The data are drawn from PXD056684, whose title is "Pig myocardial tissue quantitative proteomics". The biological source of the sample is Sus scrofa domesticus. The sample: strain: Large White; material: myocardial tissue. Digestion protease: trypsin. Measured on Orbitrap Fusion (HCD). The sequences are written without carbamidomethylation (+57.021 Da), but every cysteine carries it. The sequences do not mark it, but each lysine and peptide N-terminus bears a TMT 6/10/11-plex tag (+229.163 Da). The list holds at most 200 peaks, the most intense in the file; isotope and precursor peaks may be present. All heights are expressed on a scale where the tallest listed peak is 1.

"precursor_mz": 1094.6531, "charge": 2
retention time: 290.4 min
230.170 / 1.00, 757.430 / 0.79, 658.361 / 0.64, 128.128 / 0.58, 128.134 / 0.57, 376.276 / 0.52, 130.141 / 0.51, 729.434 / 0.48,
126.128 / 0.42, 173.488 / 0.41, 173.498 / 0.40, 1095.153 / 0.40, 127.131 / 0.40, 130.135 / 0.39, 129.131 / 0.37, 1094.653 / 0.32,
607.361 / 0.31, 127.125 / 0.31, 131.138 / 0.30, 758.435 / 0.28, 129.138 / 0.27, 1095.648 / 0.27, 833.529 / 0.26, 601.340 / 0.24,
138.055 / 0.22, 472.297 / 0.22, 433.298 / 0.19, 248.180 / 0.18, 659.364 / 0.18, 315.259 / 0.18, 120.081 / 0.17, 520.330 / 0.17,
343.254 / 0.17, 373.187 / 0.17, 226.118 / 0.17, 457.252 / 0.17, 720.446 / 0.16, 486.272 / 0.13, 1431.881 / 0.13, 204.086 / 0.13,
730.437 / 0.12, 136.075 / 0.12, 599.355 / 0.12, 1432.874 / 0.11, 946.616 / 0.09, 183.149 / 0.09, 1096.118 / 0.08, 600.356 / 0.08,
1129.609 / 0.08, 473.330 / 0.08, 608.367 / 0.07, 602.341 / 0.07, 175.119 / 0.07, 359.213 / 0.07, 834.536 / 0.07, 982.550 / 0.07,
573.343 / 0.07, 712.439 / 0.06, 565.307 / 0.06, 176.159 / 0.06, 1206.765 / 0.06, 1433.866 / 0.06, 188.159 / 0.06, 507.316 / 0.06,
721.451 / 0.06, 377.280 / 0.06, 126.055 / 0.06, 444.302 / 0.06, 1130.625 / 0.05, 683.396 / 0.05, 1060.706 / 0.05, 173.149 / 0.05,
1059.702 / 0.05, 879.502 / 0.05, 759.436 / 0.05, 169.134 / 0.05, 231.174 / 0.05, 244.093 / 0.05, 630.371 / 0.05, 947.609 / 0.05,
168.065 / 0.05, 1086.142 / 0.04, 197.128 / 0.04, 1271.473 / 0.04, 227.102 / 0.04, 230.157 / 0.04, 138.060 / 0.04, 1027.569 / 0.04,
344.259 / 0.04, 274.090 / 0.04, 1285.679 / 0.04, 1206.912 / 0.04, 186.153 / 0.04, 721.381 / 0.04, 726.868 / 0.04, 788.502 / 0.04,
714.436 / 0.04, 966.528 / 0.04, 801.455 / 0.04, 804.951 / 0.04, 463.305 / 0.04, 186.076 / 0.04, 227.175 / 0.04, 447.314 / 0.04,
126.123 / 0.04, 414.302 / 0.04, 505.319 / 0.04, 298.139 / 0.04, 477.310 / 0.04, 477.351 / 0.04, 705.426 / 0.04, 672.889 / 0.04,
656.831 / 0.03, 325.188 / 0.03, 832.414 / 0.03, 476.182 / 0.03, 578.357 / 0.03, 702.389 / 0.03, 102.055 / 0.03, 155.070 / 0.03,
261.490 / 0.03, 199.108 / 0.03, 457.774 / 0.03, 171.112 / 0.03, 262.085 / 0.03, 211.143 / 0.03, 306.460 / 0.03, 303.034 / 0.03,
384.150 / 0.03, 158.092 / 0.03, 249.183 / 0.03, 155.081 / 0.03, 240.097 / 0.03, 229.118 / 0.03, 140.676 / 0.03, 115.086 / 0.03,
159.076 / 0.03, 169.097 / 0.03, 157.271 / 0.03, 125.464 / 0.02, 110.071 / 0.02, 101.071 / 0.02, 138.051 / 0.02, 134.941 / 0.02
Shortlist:
1) IEEGVPQFLILISSGK: secure
Modified residues: only the fixed ones
Formula: C96[13C]8H172N20[15N]2O28
Calculated mass: 2187.2921 Da
Intensity explained: 75%
Bonds covered: 14 of 15
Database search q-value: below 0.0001
Order not shown by the fragments: P6-Q7
Peak assignments: immonium Q (101.071), immonium E (102.055), immonium F (120.081), tag reporter (126.123), tag reporter (126.128), tag reporter (127.125), tag reporter (127.131), tag reporter (128.128), tag reporter (128.134), tag reporter (129.131), tag reporter (129.138), tag reporter (130.135), tag reporter (130.141), tag reporter (131.138), internal VP-CO (169.134), internal VP (197.128), internal PQ (226.118), internal LI (227.175), cleaved tag (230.170), cleaved tag isotope (231.174), a1+ (315.259), internal VPQ (325.188), b1+ (343.254), b1+ isotope (344.259), internal PQF (373.187), y1+ (376.276), y1+ isotope (377.280), y2+ (433.298), a2+ (444.302), b2+ (472.297), internal PQFL (486.272), y3+ (520.330), a3+ (573.343), internal PQFLI (599.355), internal PQFLI isotope (600.356), b3+ (601.340), b3+ isotope (602.341), y4+ (607.361), y4+ isotope (608.367), b4+ (658.361), b4+ isotope (659.364), internal PQFLIL (712.439), y5+ (720.446), y5+ isotope (721.451), a5+ (729.434), a5+ isotope (730.437), b5+ (757.430), b5+ isotope (758.435), b5+ 2nd isotope (759.436), y6+ (833.529), y6+ isotope (834.536), y7+ (946.616), b7+ (982.550), y8+ (1059.702), y8+ isotope (1060.706), precursor-NH3++ (1086.142), precursor++ (1094.653), precursor++ isotope (1095.153), precursor++ 2nd isotope (1095.648), b8+ (1129.609), y9+ (1206.765), y11+ (1431.881), y11+ isotope (1432.874), y11+ 2nd isotope (1433.866)